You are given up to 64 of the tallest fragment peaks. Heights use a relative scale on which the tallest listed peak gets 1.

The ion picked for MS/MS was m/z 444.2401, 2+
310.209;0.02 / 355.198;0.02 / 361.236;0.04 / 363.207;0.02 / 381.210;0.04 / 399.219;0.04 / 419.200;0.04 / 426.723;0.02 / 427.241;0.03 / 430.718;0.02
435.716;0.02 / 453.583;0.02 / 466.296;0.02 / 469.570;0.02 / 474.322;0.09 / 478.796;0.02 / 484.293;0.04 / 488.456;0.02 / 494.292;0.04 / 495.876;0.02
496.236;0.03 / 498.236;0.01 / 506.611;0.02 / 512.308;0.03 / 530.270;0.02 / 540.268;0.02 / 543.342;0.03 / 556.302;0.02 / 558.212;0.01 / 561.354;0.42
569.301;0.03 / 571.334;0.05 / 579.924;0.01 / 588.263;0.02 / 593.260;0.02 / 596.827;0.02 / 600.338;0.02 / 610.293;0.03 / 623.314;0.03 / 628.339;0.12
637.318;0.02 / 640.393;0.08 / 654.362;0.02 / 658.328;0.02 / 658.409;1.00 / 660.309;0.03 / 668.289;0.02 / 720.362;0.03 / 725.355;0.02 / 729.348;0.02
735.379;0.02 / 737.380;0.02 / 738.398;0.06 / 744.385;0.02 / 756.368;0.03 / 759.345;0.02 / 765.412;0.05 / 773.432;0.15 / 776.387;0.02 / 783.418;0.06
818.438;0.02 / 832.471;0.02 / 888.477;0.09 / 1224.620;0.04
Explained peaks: 361.236 y3 | 474.322 y4 | 561.354 y5 | 658.409 y6 | 773.432 y7 | 543.342 y5-H2O | 640.393 y6-H2O | 399.219 int(PSLT) | 512.308 int(PSLTI)
Top candidate: NDPSLTIK - 99%
PTMs: none
Calculated monoisotopic mass: 886.4760 Da
Matched intensity: 56%
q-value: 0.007
From protein: Cytochrome c oxidase subunit 2 (MT-CO2, P00403)
Protein's organism: Homo sapiens
Order taken from the database: T6-K8

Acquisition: In terms of species, the sample is from Homo sapiens. Experimental condition: material: pleural effusion cells; clinical group: epithelioid malignant pleural mesothelioma; extract: HLA class I peptides (W6/32 immunoprecipitation). Enzyme: none (no digestion step). The data come from Bruker Daltonics timsTOF series.